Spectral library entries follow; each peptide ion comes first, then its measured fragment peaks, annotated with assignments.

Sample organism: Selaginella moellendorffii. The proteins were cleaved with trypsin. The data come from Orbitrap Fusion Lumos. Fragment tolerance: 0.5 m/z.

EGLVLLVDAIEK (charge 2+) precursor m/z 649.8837
m/z: 381.20 Int.: 29
m/z: 494.37 Int.: 34
m/z: 512.29 Int.: 36 [b5]
m/z: 513.47 Int.: 15 [b5 isotope]
m/z: 541.38 Int.: 14
m/z: 546.32 Int.: 17
m/z: 575.42 Int.: 67 [y5]
m/z: 576.49 Int.: 22 [y5 isotope]
m/z: 577.43 Int.: 18
m/z: 590.27 Int.: 14
m/z: 607.45 Int.: 39
m/z: 608.62 Int.: 20
m/z: 610.42 Int.: 16
m/z: 611.74 Int.: 21
m/z: 615.52 Int.: 29
m/z: 619.92 Int.: 24
m/z: 624.86 Int.: 16
m/z: 625.71 Int.: 29 [b6]
m/z: 626.52 Int.: 16
m/z: 627.55 Int.: 40
m/z: 628.58 Int.: 40
m/z: 629.49 Int.: 14
m/z: 630.56 Int.: 23
m/z: 631.66 Int.: 19
m/z: 632.47 Int.: 84
m/z: 633.31 Int.: 41
m/z: 634.66 Int.: 21
m/z: 635.66 Int.: 32
m/z: 636.43 Int.: 22
m/z: 637.37 Int.: 21
m/z: 638.25 Int.: 23
m/z: 638.92 Int.: 43
m/z: 640.13 Int.: 15
m/z: 641.25 Int.: 86 [p-H2O(2+)]
m/z: 642.09 Int.: 36
m/z: 674.59 Int.: 100 [y6]
m/z: 675.53 Int.: 31 [y6 isotope]
m/z: 681.42 Int.: 21
m/z: 688.84 Int.: 17
m/z: 702.06 Int.: 16
m/z: 708.00 Int.: 16
m/z: 725.59 Int.: 22
m/z: 744.77 Int.: 20
m/z: 757.35 Int.: 20
m/z: 760.52 Int.: 24
m/z: 765.27 Int.: 23
m/z: 773.52 Int.: 18
m/z: 779.34 Int.: 19
m/z: 780.26 Int.: 17
m/z: 787.66 Int.: 100 [y7]
m/z: 788.75 Int.: 63 [y7 isotope]
m/z: 789.64 Int.: 27
m/z: 801.71 Int.: 16
m/z: 807.85 Int.: 23
m/z: 812.76 Int.: 34
m/z: 838.65 Int.: 18
m/z: 839.69 Int.: 14
m/z: 894.62 Int.: 14
m/z: 900.84 Int.: 97 [y8]
m/z: 901.74 Int.: 96
m/z: 902.74 Int.: 33
m/z: 904.75 Int.: 36
m/z: 999.81 Int.: 29 [y9]
m/z: 1000.89 Int.: 27
How sure: 99%

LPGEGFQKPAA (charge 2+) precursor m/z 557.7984
m/z: 258.20 Int.: 10 [y3]
m/z: 340.30 Int.: 5
m/z: 341.31 Int.: 5
m/z: 386.39 Int.: 6 [y4]
m/z: 397.30 Int.: 8 [b4]
m/z: 411.34 Int.: 6
m/z: 412.31 Int.: 5
m/z: 428.29 Int.: 4
m/z: 444.35 Int.: 15
m/z: 445.47 Int.: 8
m/z: 488.69 Int.: 6
m/z: 489.54 Int.: 5
m/z: 492.43 Int.: 5
m/z: 495.38 Int.: 13
m/z: 496.41 Int.: 6
m/z: 499.59 Int.: 6
m/z: 501.50 Int.: 100 [y10(2+)]
m/z: 504.71 Int.: 5
m/z: 513.54 Int.: 11 [b10(2+)]
m/z: 514.47 Int.: 11 [y5]
m/z: 515.47 Int.: 7
m/z: 522.57 Int.: 10
m/z: 526.27 Int.: 8
m/z: 535.66 Int.: 5
m/z: 537.25 Int.: 4
m/z: 538.68 Int.: 13
m/z: 539.69 Int.: 24
m/z: 540.59 Int.: 20
m/z: 541.42 Int.: 4
m/z: 543.28 Int.: 4
m/z: 544.91 Int.: 9
m/z: 546.18 Int.: 23
m/z: 548.54 Int.: 66 [p-H2O(2+)]
m/z: 549.36 Int.: 27
m/z: 550.13 Int.: 9
m/z: 551.15 Int.: 4
m/z: 601.41 Int.: 11 [b6]
m/z: 604.24 Int.: 5
m/z: 645.54 Int.: 4
m/z: 646.51 Int.: 5
m/z: 669.59 Int.: 11
m/z: 670.52 Int.: 5
m/z: 685.52 Int.: 11
m/z: 686.50 Int.: 6
m/z: 718.57 Int.: 15 [y7]
m/z: 719.66 Int.: 7 [y7 isotope]
m/z: 721.60 Int.: 5
m/z: 729.61 Int.: 13 [b7]
m/z: 730.66 Int.: 4 [b7 isotope]
m/z: 737.40 Int.: 13
m/z: 745.53 Int.: 4
m/z: 756.59 Int.: 7
m/z: 757.57 Int.: 4
m/z: 761.74 Int.: 5
m/z: 772.56 Int.: 10
m/z: 773.59 Int.: 7
m/z: 774.57 Int.: 5
m/z: 855.74 Int.: 5
m/z: 857.64 Int.: 31 [b8]
m/z: 858.71 Int.: 10 [b8 isotope]
m/z: 874.75 Int.: 7
m/z: 904.61 Int.: 18 [y9]
m/z: 905.60 Int.: 9 [y9 isotope]
m/z: 1001.75 Int.: 4 [y10]
How sure: 99%

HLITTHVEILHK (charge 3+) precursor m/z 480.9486
m/z: 251.22 Int.: 7 [b2]
m/z: 338.33 Int.: 7
m/z: 352.22 Int.: 13 [b6(2+)]
m/z: 370.36 Int.: 7
m/z: 388.30 Int.: 7
m/z: 395.23 Int.: 10
m/z: 402.08 Int.: 13
m/z: 409.42 Int.: 8
m/z: 424.10 Int.: 7
m/z: 426.26 Int.: 11
m/z: 438.47 Int.: 11 [y7(2+)]
m/z: 449.59 Int.: 14
m/z: 454.68 Int.: 12
m/z: 460.43 Int.: 10
m/z: 462.43 Int.: 27
m/z: 463.45 Int.: 22
m/z: 464.30 Int.: 24
m/z: 465.46 Int.: 10
m/z: 466.50 Int.: 16 [b8(2+)]
m/z: 467.67 Int.: 10
m/z: 468.98 Int.: 31
m/z: 469.86 Int.: 7
m/z: 470.71 Int.: 8
m/z: 471.48 Int.: 43
m/z: 472.57 Int.: 100
m/z: 473.37 Int.: 10
m/z: 474.32 Int.: 19
m/z: 475.18 Int.: 74 [p-H2O(3+)]
m/z: 508.34 Int.: 15
m/z: 520.44 Int.: 10
m/z: 523.14 Int.: 15 [b9(2+)]
m/z: 562.42 Int.: 7
m/z: 572.58 Int.: 7
m/z: 577.45 Int.: 17
m/z: 578.39 Int.: 9
m/z: 579.61 Int.: 8
m/z: 587.27 Int.: 26
m/z: 589.57 Int.: 9
m/z: 596.15 Int.: 35 [y10(2+)]
m/z: 598.59 Int.: 8
m/z: 600.19 Int.: 9
m/z: 612.30 Int.: 9
m/z: 621.47 Int.: 9
m/z: 628.84 Int.: 10
m/z: 632.51 Int.: 11
m/z: 633.66 Int.: 8
m/z: 634.40 Int.: 8
m/z: 635.50 Int.: 8
m/z: 639.58 Int.: 17
m/z: 643.73 Int.: 14
m/z: 648.12 Int.: 23 [b11(2+)]
m/z: 652.77 Int.: 19
m/z: 656.93 Int.: 31
m/z: 663.69 Int.: 8
m/z: 674.53 Int.: 8
m/z: 676.59 Int.: 23
m/z: 720.60 Int.: 7
m/z: 738.64 Int.: 11
m/z: 747.41 Int.: 7
m/z: 762.59 Int.: 12
m/z: 775.66 Int.: 25
m/z: 776.54 Int.: 19
m/z: 777.53 Int.: 8
m/z: 789.59 Int.: 12
How sure: 98%

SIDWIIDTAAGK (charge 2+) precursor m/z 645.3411
m/z: 275.30 Int.: 4 [y3]
m/z: 316.28 Int.: 11 [b3]
m/z: 415.21 Int.: 4
m/z: 447.39 Int.: 8 [y5]
m/z: 474.33 Int.: 9 [a4]
m/z: 475.32 Int.: 5
m/z: 484.28 Int.: 6 [b4-H2O]
m/z: 502.38 Int.: 23 [b4]
m/z: 503.38 Int.: 5 [b4 isotope]
m/z: 511.53 Int.: 23
m/z: 514.46 Int.: 4
m/z: 528.31 Int.: 4
m/z: 529.68 Int.: 5
m/z: 545.50 Int.: 11 [y10(2+) or y6-NH3]
m/z: 562.42 Int.: 30 [y6]
m/z: 563.47 Int.: 7 [y6 isotope]
m/z: 567.22 Int.: 4
m/z: 572.52 Int.: 4
m/z: 587.43 Int.: 9 [a5]
m/z: 588.42 Int.: 4
m/z: 591.89 Int.: 5
m/z: 595.29 Int.: 4
m/z: 596.21 Int.: 4
m/z: 597.41 Int.: 27 [b5-H2O]
m/z: 598.56 Int.: 8 [b5-H2O isotope]
m/z: 600.73 Int.: 5
m/z: 613.00 Int.: 5
m/z: 614.26 Int.: 4
m/z: 615.42 Int.: 34 [b5]
m/z: 616.38 Int.: 10 [b5 isotope]
m/z: 617.34 Int.: 6
m/z: 622.57 Int.: 4
m/z: 626.52 Int.: 5
m/z: 627.57 Int.: 11
m/z: 628.41 Int.: 4
m/z: 629.67 Int.: 10
m/z: 632.08 Int.: 5
m/z: 632.99 Int.: 6
m/z: 633.99 Int.: 7
m/z: 636.18 Int.: 35 [p-H2O(2+)]
m/z: 637.04 Int.: 19
m/z: 675.52 Int.: 100 [y7]
m/z: 676.46 Int.: 28 [y7 isotope]
m/z: 689.65 Int.: 4
m/z: 691.67 Int.: 4
m/z: 710.56 Int.: 9 [b6-H2O]
m/z: 722.30 Int.: 4
m/z: 728.57 Int.: 14 [b6]
m/z: 729.69 Int.: 4 [b6 isotope]
m/z: 788.69 Int.: 61 [y8]
m/z: 789.68 Int.: 21 [y8 isotope]
m/z: 843.53 Int.: 7 [b7]
m/z: 944.74 Int.: 5 [b8]
m/z: 974.77 Int.: 24 [y9]
m/z: 975.77 Int.: 13 [y9 isotope]
m/z: 997.78 Int.: 7 [b9-H2O]
m/z: 1015.82 Int.: 5
m/z: 1021.72 Int.: 34
m/z: 1022.71 Int.: 14
m/z: 1068.83 Int.: 7 [b10-H2O]
m/z: 1086.79 Int.: 14 [b10]
m/z: 1087.75 Int.: 4 [b10 isotope]
m/z: 1089.79 Int.: 66 [y10]
m/z: 1090.80 Int.: 29 [y10 isotope]
How sure: 99%